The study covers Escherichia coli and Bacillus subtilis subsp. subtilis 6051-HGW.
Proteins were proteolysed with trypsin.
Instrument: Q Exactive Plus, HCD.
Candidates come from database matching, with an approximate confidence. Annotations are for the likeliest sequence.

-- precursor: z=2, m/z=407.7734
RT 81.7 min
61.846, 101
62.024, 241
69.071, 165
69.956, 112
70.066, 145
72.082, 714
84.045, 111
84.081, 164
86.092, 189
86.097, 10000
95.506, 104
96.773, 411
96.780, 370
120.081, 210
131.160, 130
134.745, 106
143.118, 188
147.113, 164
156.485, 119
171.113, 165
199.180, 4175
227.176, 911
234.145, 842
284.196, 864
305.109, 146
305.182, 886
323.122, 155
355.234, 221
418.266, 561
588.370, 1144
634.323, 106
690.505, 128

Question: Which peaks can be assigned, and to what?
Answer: {"147.11": "y1+", "234.15": "y2+", "305.18": "y3+", "418.27": "y4+", "588.37": "y6+", "227.18": "b2+", "284.20": "b3+", "199.18": "a2+", "143.12": "int. LG-CO", "171.11": "int. LG", "355.23": "int. GILA", "84.08": "Imm-K-NH3", "86.10": "Imm-L/I"}

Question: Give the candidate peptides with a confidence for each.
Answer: {"ILGILASK": "99%"}

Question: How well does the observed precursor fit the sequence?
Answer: The error is -0.2 ppm, given a calculated m/z of 407.7735.